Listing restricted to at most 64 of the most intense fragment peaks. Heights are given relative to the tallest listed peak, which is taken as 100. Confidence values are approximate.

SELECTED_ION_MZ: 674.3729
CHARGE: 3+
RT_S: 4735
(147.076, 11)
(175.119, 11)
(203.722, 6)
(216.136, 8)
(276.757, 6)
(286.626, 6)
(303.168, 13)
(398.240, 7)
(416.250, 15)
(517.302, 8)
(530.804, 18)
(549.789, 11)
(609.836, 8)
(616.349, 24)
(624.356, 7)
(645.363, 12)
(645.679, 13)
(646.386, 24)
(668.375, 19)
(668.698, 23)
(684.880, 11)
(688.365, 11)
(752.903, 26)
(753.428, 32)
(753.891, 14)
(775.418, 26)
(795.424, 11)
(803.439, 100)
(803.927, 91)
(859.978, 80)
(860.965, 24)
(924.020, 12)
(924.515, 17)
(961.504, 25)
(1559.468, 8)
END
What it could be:
  SSKITHRIHWESASLLR (confidence 0.99)
Modifications: none
Theoretical neutral mass: 2020.0966 Da
Matched intensity: 68%
Bond coverage: 10 of 16
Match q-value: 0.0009
From protein: Complement C3 (C3, P01024)
Taxon: Homo sapiens
Measured neutral mass: 2020.097 Da
Fragment matches: 175.12 is y1; 646.39 is y6; 775.42 is y7; 961.50 is y8; 549.79 is y9++; 752.90 is y12++; 803.44 is y13++; 859.98 is y14++; 924.02 is y15++; 616.35 is y15+++; 645.36 is y16+++; 303.17 is b3; 416.25 is b4; 517.30 is b5; 530.80 is b9++; 688.37 is b11++; 398.24 is b4-H2O; 147.08 is a2; 668.38 is p-H2O+++; 668.70 is p-NH3+++; 216.14 is SK internal; 924.52 is y15++ iso1

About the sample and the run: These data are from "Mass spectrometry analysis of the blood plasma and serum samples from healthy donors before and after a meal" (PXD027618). Species sampled: Homo sapiens. Healthy donors gave serum before a meal and 3, 5, 7 and 9 h after a meal to follow how microbiota-derived (non-human) peptides in the bloodstream change over time after food intake. Serum peptidomes were searched against a combined human and human-microbiota protein database. Sample details: material: blood serum; clinical group: healthy; extract: endogenous peptides (below 10 kDa ultrafiltrate, C18 desalted). Take into account that no protease digestion was applied to these peptides. Instrument | Q Exactive HF.